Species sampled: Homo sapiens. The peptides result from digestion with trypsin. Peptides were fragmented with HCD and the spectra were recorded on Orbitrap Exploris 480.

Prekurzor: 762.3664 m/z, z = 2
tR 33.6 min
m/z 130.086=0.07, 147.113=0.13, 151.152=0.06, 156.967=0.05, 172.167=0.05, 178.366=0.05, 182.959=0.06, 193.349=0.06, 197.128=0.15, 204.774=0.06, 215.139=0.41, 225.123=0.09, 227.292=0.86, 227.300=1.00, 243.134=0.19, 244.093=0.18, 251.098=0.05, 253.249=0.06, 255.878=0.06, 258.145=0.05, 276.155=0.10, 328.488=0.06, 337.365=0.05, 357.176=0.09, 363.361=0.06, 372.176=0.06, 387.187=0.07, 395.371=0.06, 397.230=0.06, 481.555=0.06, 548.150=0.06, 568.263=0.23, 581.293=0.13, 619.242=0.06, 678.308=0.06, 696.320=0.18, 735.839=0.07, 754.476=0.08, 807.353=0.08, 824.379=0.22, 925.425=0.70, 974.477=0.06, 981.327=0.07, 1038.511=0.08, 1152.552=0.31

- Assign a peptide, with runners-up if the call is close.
  EIENLTQQYEEK, 99%

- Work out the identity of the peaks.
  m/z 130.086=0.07 [y1-NH3], 147.113=0.13 [y1], 151.152=0.06 [n/a], 156.967=0.05 [n/a], 172.167=0.05 [n/a], 178.366=0.05 [n/a], 182.959=0.06 [n/a], 193.349=0.06 [n/a], 197.128=0.15 [n/a], 204.774=0.06 [n/a], 215.139=0.41 [a2], 225.123=0.09 [b2-H2O], 227.292=0.86 [n/a], 227.300=1.00 [n/a], 243.134=0.19 [b2], 244.093=0.18 [internal EN], 251.098=0.05 [n/a], 253.249=0.06 [n/a], 255.878=0.06 [n/a], 258.145=0.05 [y2-H2O], 276.155=0.10 [y2], 328.488=0.06 [n/a], 337.365=0.05 [n/a], 357.176=0.09 [internal IEN], 363.361=0.06 [n/a], 372.176=0.06 [b3], 387.187=0.07 [y3-H2O], 395.371=0.06 [n/a], 397.230=0.06 [n/a], 481.555=0.06 [n/a], 548.150=0.06 [n/a], 568.263=0.23 [y4], 581.293=0.13 [b5-H2O], 619.242=0.06 [n/a], 678.308=0.06 [y5-H2O], 696.320=0.18 [y5], 735.839=0.07 [n/a], 754.476=0.08 [n/a], 807.353=0.08 [y6-NH3], 824.379=0.22 [y6], 925.425=0.70 [y7], 974.477=0.06 [n/a], 981.327=0.07 [n/a], 1038.511=0.08 [y8], 1152.552=0.31 [y9]